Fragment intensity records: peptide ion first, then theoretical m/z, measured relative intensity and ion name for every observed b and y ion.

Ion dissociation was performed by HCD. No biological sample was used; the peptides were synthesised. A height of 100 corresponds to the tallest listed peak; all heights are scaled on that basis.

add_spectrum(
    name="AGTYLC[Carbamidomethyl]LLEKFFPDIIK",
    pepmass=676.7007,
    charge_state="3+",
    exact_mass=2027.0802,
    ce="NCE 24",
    moz=[129.066, 147.113, 230.114, 260.197, 293.184, 366.718, 373.281, 393.177, 440.252, 504.300, 506.261, 568.821, 575.302, 585.361, 625.363, 648.836, 666.292, 681.905, 722.371, 732.429, 761.921, 779.376, 818.463, 879.497, 892.460, 899.994, 950.518, 979.029, 1007.592, 1021.502, 1136.635, 1149.597, 1249.719, 1296.666],
    intensity=[7, 8, 18, 5, 2, 1, 6, 4, 1, 6, 4, 5, 3, 29, 6, 3, 1, 8, 1, 14, 54, 1, 100, 12, 2, 67, 19, 14, 3, 3, 2, 2, 1, 1],
    ann=["b2", "y1", "b3", "y2", "y5²⁺", "y6²⁺", "y3", "b4", "y7²⁺", "y8²⁺", "b5", "y9²⁺", "b10²⁺", "y5", "y10²⁺", "b11²⁺", "b6", "y11²⁺", "b12²⁺", "y6", "y12²⁺", "b7", "y13²⁺", "y7", "b8", "y14²⁺", "y15²⁺", "y16²⁺", "y8", "b9", "y9", "b10", "y10", "b11"]
)

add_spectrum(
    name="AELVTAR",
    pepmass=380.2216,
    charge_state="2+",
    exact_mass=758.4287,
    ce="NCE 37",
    moz=[175.119, 201.087, 246.156, 347.204, 446.272, 559.356, 688.399],
    intensity=[100, 52, 10, 59, 66, 69, 5],
    ann=["y1", "b2", "y2", "y3", "y4", "y5", "y6"]
)

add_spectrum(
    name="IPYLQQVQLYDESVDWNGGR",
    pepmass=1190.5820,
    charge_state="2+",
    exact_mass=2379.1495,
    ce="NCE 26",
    moz=[175.119, 211.144, 289.162, 374.207, 403.205, 487.292, 589.284, 615.350, 704.311, 743.409, 803.379, 842.477, 890.411, 947.440, 970.536, 1003.982, 1019.454, 1083.620, 1085.514, 1134.040, 1134.481, 1246.683, 1297.544, 1361.710, 1410.628, 1490.753, 1538.687, 1637.755, 1676.853, 1765.814, 1791.880, 1893.873],
    intensity=[3, 18, 20, 55, 23, 28, 58, 41, 35, 51, 12, 70, 37, 3, 51, 10, 45, 35, 4, 85, 83, 17, 96, 14, 69, 9, 100, 57, 3, 41, 10, 21],
    ann=["y1", "b2", "y3", "b3", "y4", "b4", "y5", "b5", "y6", "b6", "y7", "b7", "y8", "y16²⁺", "b8", "y17²⁺", "y9", "b9", "y18²⁺", "y19²⁺", "y10", "b10", "y11", "b11", "y12", "b12", "y13", "y14", "b14", "y15", "b15", "y16"]
)

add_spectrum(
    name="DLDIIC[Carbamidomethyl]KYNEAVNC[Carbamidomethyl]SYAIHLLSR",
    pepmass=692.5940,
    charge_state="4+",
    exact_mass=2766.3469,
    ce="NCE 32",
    moz=[175.119, 229.118, 262.151, 313.193, 344.145, 375.235, 405.253, 457.229, 488.319, 530.301, 570.313, 610.316, 625.378, 632.798, 667.338, 716.872, 730.344, 733.354, 738.462, 752.390, 771.049, 798.380, 809.499, 873.933, 972.562, 1019.512, 1021.502, 1059.595, 1219.625, 1333.668],
    intensity=[26, 70, 17, 21, 100, 26, 9, 24, 27, 14, 10, 24, 71, 10, 43, 23, 9, 30, 45, 21, 22, 8, 40, 14, 25, 9, 10, 34, 11, 15],
    ann=["y1", "b2", "y2", "y5²⁺", "b3", "y3", "y7²⁺", "b4", "y4", "y9²⁺", "b5", "y10²⁺", "y5", "b10²⁺", "y11²⁺", "y12²⁺", "b6", "y18³⁺", "y6", "y13²⁺", "y19³⁺", "b20³⁺", "y7", "y15²⁺", "y8", "y17²⁺", "b8", "y9", "y10", "y11"]
)

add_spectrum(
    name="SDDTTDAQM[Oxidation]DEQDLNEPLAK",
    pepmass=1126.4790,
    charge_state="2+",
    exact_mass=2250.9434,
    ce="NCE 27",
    moz=[147.113, 203.066, 218.150, 318.093, 331.234, 419.141, 428.287, 520.189, 557.329, 635.216, 671.372, 706.253, 773.856, 784.456, 834.311, 899.483, 981.347, 1027.542, 1096.374, 1156.584, 1271.611, 1353.475, 1418.647, 1546.705, 1617.742, 1732.769],
    intensity=[7, 3, 20, 8, 3, 11, 100, 7, 22, 13, 26, 17, 3, 13, 15, 20, 6, 14, 4, 12, 24, 4, 25, 14, 13, 7],
    ann=["y1", "b2", "y2", "b3", "y3", "b4", "y4", "b5", "y5", "b6", "y6", "b7", "y13²⁺", "y7", "b8", "y8", "b9", "y9", "b10", "y10", "y11", "b12", "y12", "y13", "y14", "y15"]
)